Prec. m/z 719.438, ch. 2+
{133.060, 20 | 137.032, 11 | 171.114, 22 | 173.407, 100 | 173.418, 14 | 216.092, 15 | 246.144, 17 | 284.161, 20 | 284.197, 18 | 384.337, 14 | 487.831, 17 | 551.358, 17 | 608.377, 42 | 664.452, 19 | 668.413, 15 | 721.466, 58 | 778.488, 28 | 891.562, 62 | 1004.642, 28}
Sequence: VALPLGLGGLISTIN
Assignment confidence: 0.99
Other possibilities: none
Calculated monoisotopic mass: 1436.8603 Da; Share of listed intensity explained: 54%; Backbone bonds with an ion: 10 of 14; Source protein: Ycf48-like protein (hcf1361, A0A0D8FWB3); Organism: Ferrimicrobium acidiphilum; Observed mass: 1436.861 Da; Cleavage: one end was not made by the enzyme
Identified fragments:
mz,ion
133.06,y1
171.11,b2
246.14,y2
284.20,b3
551.36,b6
664.45,b7
721.47,b8
778.49,b9
891.56,b10
1004.64,b11

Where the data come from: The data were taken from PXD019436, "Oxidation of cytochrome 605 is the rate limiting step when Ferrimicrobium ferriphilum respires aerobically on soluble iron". The sample comes from Ferrimicrobium acidiphilum DSM 19497. The digest was prepared with trypsin. Fragmentation was carried out by HCD, with Orbitrap Fusion as the instrument.